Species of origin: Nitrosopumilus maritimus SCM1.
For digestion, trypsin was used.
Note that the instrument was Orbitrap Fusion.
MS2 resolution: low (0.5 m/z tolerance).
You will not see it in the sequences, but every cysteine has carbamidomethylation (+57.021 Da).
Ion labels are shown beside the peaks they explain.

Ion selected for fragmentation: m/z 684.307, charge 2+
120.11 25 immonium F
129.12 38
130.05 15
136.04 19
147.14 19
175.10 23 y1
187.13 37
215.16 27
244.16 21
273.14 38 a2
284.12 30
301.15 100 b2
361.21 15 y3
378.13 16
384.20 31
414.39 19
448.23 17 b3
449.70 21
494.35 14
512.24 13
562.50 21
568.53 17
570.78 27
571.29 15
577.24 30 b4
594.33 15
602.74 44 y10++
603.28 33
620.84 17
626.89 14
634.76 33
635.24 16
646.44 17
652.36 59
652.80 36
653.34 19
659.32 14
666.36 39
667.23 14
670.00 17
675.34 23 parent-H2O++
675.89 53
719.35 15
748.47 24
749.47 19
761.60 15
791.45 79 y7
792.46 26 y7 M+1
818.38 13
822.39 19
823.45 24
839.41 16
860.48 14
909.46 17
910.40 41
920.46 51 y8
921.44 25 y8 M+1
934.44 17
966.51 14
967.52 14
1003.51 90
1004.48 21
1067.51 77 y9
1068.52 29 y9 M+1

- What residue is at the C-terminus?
  Arginine (R)

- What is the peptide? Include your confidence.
  1. YHM(+15.99)EPFSVGER (99%)